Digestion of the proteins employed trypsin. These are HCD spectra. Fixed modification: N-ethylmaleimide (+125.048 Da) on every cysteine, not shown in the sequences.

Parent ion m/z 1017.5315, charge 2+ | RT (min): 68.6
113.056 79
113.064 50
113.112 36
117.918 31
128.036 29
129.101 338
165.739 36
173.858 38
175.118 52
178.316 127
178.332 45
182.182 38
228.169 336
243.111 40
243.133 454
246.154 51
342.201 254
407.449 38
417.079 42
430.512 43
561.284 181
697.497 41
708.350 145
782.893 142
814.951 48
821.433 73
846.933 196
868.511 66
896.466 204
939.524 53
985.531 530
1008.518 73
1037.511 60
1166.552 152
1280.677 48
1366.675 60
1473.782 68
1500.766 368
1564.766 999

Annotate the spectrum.
175.12: y1, 246.15: y2, 561.28: y5, 708.35: y6, 821.43: y7, 1037.51: y9, 1166.55: y10, 1366.68: y12, 1564.77: y14, 782.89: y14(2+), 846.93: y15(2+), 896.47: y16(2+), 243.13: b2, 342.20: b3, 868.51: b8, 1473.78: b13, 1500.77: y14-CH4SO, 985.53: prec-CH4SO(2+), 1008.52: prec-H2O(2+), 228.17: internal VK

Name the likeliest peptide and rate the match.
- IEVKPTSIESEIFPAM(ox)AR - very high

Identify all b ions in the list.
b2, b3, b8 and b13.

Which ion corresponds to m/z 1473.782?
The peak at m/z 1473.782 is assigned to b13, which represents the first 13 residues (IEVKPTSIESEIF), charge 1+.

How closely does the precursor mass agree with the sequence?
The theoretical value, m/z 1017.5324, yields a relative error of -0.9 ppm.